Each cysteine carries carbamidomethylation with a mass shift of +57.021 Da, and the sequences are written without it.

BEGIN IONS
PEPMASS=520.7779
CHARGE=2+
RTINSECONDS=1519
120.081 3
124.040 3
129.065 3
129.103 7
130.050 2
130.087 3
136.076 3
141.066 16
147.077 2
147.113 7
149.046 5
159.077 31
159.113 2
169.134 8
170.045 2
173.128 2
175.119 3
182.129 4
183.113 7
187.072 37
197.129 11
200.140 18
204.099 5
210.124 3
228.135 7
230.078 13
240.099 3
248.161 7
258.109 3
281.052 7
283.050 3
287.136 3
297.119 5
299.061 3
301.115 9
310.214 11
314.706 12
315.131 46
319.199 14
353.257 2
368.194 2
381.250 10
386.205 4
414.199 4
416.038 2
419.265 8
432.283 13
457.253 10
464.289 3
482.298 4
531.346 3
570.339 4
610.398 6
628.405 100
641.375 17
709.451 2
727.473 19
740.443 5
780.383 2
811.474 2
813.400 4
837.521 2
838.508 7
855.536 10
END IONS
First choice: DNAVALPAGGR (fair)
Fragment ions:
* 175.12 = y1
* 230.08 = b2
* 301.12 = b3
* 457.25 = y5
* 570.34 = y6
* 641.38 = y7
* 740.44 = y8
* 811.47 = y9

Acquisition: The analysed material came from Arabidopsis thaliana. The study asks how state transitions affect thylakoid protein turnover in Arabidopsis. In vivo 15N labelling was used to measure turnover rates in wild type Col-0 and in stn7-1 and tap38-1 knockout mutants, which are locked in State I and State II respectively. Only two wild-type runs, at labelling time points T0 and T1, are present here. The sample: strain: Col-0; genotype: wild type; treatment: 15N metabolic labelling. The proteins underwent trypsin digestion. Instrument and fragmentation method: Orbitrap Exploris 240, HCD.